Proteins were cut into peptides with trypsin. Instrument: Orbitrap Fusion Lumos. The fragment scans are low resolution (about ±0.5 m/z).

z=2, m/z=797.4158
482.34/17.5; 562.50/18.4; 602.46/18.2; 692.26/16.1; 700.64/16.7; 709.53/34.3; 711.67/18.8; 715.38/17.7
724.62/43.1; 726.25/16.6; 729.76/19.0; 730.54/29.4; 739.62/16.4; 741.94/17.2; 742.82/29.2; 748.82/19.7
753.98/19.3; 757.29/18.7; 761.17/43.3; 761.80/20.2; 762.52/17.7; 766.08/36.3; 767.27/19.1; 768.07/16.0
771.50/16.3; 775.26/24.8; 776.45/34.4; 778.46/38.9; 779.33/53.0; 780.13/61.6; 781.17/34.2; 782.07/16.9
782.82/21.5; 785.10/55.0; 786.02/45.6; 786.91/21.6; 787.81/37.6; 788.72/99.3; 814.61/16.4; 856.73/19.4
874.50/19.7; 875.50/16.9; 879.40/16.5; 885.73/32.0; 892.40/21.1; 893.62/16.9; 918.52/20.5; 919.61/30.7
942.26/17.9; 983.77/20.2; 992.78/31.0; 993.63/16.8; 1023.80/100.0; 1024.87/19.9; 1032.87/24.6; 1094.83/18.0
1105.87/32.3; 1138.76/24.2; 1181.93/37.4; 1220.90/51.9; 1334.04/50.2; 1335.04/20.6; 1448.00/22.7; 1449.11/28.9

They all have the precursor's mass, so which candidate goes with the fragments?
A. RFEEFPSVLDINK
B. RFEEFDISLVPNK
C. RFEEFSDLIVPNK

The answer is A. Ion types: b and y; matched: 13 for A, 8 for B and 8 for C.

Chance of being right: 0.99
Identified fragments: b4 562.50, y5 602.46, b5 709.53, b12 2+ 724.62, y8 885.73, b8 992.78, b8 M+1 993.63, y9 1032.87, b9 1105.87, b10 1220.90, b11 1334.04, b11 M+1 1335.04, b12 1448.00